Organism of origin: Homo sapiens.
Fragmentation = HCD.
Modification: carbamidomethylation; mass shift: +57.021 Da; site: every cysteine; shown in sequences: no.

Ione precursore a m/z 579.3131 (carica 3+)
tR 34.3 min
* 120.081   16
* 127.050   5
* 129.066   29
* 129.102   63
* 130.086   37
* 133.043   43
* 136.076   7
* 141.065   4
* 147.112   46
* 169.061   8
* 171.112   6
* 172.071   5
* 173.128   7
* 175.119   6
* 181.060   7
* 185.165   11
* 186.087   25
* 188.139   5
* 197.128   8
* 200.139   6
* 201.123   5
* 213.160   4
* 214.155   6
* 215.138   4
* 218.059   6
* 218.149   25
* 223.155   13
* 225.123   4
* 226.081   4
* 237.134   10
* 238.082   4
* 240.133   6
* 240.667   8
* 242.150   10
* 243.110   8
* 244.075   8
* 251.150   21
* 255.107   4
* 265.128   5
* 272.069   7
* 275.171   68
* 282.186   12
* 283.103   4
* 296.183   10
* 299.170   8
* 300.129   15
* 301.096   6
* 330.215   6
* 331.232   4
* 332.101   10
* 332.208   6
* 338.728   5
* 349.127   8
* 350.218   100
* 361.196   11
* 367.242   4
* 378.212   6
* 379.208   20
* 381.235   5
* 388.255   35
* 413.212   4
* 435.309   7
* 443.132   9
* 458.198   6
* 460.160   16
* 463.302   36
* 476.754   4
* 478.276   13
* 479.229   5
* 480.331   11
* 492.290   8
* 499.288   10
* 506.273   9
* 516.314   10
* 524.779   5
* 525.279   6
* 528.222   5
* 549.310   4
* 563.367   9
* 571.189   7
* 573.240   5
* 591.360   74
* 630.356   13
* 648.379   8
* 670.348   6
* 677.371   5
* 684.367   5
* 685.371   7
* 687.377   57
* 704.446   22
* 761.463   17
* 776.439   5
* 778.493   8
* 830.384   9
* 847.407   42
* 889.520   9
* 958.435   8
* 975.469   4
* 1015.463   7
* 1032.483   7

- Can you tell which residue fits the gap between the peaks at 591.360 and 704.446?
  With a residue mass of 113.084, leucine or isoleucine (L/I) matches the gap of 113.086.

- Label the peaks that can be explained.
  350.218 is b3 | 591.360 is b5 | 275.171 is y3 | 129.102 is y1-18 | 687.377 is y7 | 147.112 is y1 | 133.043 is Imm-C(cam) | 847.407 is y8 | 130.086 is y1-17 | 463.302 is b4 | 388.255 is y4 | 129.066 is int GA | 218.149 is y2 | 186.087 is int GQ | 704.446 is b6 | 251.150 is int HI | 379.208 is int HIQ | 761.463 is b7 | 460.160 is int QCGN | 300.129 is int GNQ | 630.356 is y6 | 478.276 is int VHIQ | 223.155 is int HI-28 | 185.165 is a2 | 499.288 is y5-17 | 516.314 is y5 | 242.150 is int IQ | 332.101 is int CGN | 237.134 is int VH | 296.183 is b5^2 | 889.520 is b8 | 830.384 is y8-17 | 563.367 is a5 | 243.110 is int NQ | 299.170 is int QIG | 492.290 is int HIQI | 958.435 is y9-17 | 1015.463 is y10-17 | 435.309 is a4 | 1032.483 is y10 | 214.155 is int IQ-28 | 200.139 is y2-18 | 670.348 is y7-17 | 332.208 is b3-18 | 171.112 is int IG | 218.059 is int CG | 525.279 is b9^2 | 381.235 is b7^2 | 172.071 is int GN | 201.123 is y2-17 | 213.160 is b2 | 413.212 is int GNQI | 975.469 is y9

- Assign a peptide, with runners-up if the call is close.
  IVHIQIGQCGNQIGAK
Assignment confidence: secure

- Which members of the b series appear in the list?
  b2, b3, b4, b5, b6, b7, b8 and b9.

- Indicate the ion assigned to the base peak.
  Assignment for m/z 350.218: b3, i.e. the first 3 residues (IVH), charge 1+.

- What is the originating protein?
  Tubulin beta-1 chain (TUBB1, Q9H4B7), residues 4 to 19.